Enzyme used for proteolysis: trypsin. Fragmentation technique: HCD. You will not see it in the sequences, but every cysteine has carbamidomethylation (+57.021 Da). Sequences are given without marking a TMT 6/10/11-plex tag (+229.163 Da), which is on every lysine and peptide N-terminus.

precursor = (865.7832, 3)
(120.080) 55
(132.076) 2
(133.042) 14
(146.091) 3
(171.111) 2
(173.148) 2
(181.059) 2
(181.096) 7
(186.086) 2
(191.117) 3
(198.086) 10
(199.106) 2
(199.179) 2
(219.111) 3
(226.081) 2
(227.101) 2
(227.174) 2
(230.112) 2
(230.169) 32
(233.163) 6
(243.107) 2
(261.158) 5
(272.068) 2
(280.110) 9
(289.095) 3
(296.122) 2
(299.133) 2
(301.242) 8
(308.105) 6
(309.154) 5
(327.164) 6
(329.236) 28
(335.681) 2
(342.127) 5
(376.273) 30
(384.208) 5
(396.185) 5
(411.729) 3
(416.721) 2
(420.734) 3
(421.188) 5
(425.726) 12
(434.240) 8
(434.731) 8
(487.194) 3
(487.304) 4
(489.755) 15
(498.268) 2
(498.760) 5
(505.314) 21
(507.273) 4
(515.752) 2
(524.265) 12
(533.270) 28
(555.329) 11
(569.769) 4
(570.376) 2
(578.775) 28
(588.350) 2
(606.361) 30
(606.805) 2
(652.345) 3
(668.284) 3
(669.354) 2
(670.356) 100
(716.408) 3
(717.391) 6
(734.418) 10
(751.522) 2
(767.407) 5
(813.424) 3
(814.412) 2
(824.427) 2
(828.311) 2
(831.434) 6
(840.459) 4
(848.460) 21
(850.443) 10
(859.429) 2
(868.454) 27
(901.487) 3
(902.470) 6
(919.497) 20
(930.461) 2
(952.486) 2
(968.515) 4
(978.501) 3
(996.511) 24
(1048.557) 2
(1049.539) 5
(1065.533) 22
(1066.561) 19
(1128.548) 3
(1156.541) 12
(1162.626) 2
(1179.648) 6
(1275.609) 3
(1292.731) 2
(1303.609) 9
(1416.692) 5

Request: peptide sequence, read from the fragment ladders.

The precursor has m/z 865.7832 and charge 3+, which gives a neutral mass of 2594.328 Da.

Reading from the C-terminal end, the y series starts at water plus a proton (19.018):
y1 376.273: +357.255 = K(+229.16)
y2 505.314: +129.041 = E
y3 606.361: +101.047 = T
y4 734.418: +128.057 = Q
y5 848.460: +114.042 = N
y6 919.497: +71.037 = A
y7 1066.561: +147.064 = F
y8 1179.648: +113.087 = L/I
y9 1292.731: +113.083 = L/I
Going from the last y ion to the whole peptide (MH+): 1302.60 = a gap of unknown composition

b series from the N-terminal end, starting value H+ (1.007):
b1 329.236: +328.229 = V with the terminal +229.16
b3 555.329: +226.093 = a gap that may be E + P (this step gives no order)
b4 670.356: +115.027 = D
b5 767.407: +97.051 = P
b6 868.454: +101.047 = T
b7 996.511: +128.057 = Q
b8 1156.541: +160.030 = C(+57.02)
b9 1303.609: +147.068 = F
b10 1416.692: +113.083 = L/I

Putting the steps together: V[226.093]DPTQCFLLFANQTEK. This is not a full sequence. Each L may be isoleucine.

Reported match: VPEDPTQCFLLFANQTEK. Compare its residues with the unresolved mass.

226.093 Da is PE, whose residues add up to 226.095.
The peptide's calculated mass is 2594.346 Da.

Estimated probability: 0.99
Assigned peaks:
- 120.080: imm F
- 133.042: imm C(cam)
- 171.111: int. PT-CO
- 181.096: int. PT-H2O
- 186.086: int. AN
- 191.117: int. FA-CO
- 199.106: int. PT
- 199.179: int. LL-CO
- 219.111: int. FA
- 227.101: int. PE
- 227.174: int. LL
- 230.112: int. TQ
- 230.169: whole tag
- 233.163: int. FL-CO
- 243.107: int. NQ
- 261.158: int. FL
- 280.110: int. CF-CO
- 289.095: int. QC
- 301.242: a1
- 308.105: int. CF
- 309.154: int. PTQ-H2O
- 327.164: int. PTQ
- 329.236: b1
- 342.127: int. PED
- 376.273: y1
- 421.188: int. CFL
- 487.194: int. PTQC
- 487.304: y2-H2O
- 505.314: y2
- 555.329: b3
- 588.350: y3-H2O
- 606.361: y3
- 652.345: b4-H2O
- 668.284: int. PEDPTQ
- 670.356: b4
- 716.408: y4-H2O
- 717.391: y4-NH3
- 734.418: y4
- 767.407: b5
- 831.434: y5-NH3
- 840.459: a6
- 848.460: y5
- 850.443: b6-H2O
- 868.454: b6
- 901.487: y6-H2O
- 902.470: y6-NH3
- 919.497: y6
- 968.515: a7
- 978.501: b7-H2O
- 996.511: b7
- 1048.557: y7-H2O
- 1049.539: y7-NH3
- 1066.561: y7
- 1128.548: a8
- 1156.541: b8
- 1162.626: y8-NH3
- 1179.648: y8
- 1275.609: a9
- 1292.731: y9
- 1303.609: b9
- 1416.692: b10